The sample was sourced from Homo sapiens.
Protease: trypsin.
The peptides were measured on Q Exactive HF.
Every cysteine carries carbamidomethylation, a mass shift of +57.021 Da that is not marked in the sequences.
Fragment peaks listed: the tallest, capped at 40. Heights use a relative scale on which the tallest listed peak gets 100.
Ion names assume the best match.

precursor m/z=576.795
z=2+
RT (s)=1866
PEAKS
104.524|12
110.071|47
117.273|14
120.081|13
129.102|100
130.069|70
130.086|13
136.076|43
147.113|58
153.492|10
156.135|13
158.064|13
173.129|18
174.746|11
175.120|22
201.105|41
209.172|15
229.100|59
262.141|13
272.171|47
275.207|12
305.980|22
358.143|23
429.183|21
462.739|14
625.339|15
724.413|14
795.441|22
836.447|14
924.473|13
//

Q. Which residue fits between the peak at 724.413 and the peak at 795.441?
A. The residue mass of alanine (A) is 71.037, which matches the gap of 71.028.

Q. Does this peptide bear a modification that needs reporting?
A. Yes, record an acetaldehyde adduct on the N-terminus.

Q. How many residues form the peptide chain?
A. Residue count: 10.

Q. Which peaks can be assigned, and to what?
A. y1+ (147.113); y5+ (625.339); y6+ (724.413); y7+ (795.441); y8+ (924.473); b1+ (158.064); b2+ (229.100); b3+ (358.143); b4+ (429.183); y1-H2O+ (129.102); y1-NH3+ (130.086); a1+ (130.069); a2+ (201.105); imm(H) (110.071)

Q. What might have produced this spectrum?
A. (+26)-MAEAVQNHVK (confidence 85%)

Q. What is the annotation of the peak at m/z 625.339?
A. The identity of the m/z 625.339 peak is y5+: the last 5 residues (QNHVK), charge 1+.

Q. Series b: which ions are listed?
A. b1, b2, b3 and b4.